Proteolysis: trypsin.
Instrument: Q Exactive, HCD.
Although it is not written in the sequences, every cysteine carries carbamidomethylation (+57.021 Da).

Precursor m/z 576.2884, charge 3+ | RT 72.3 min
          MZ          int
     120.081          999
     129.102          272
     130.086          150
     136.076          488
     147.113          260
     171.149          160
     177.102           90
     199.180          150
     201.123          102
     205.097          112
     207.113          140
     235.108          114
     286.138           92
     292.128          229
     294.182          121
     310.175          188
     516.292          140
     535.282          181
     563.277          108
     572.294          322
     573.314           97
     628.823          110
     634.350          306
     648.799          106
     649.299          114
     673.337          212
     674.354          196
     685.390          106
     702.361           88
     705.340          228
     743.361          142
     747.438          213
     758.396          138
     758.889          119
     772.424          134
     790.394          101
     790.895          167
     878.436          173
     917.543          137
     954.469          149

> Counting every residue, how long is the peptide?
Number of residues: 14.

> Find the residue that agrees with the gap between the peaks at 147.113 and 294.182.
Spacing 147.069 -> phenylalanine (F), residue mass 147.068.

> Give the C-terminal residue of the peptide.
Residue: lysine (K).

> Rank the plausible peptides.
FGIIM[Oxidation]RDPQTEEFK (99%)

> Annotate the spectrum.
imm. F = 120.081, y1-H2O = 129.102, y1-NH3 = 130.086, y1 = 147.113, a2 = 177.102, b2 = 205.097, y2 = 294.182, y10²⁺ = 648.799, y10²⁺ M+1 = 649.299, y11-CH4SO²⁺ = 673.337, y11²⁺ = 705.340, y13-CH4SO²⁺ = 758.396, y13²⁺ = 790.394, y13²⁺ M+1 = 790.895

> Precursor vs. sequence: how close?
m/z calculated: 576.2871. Resulting error: +2.2 ppm.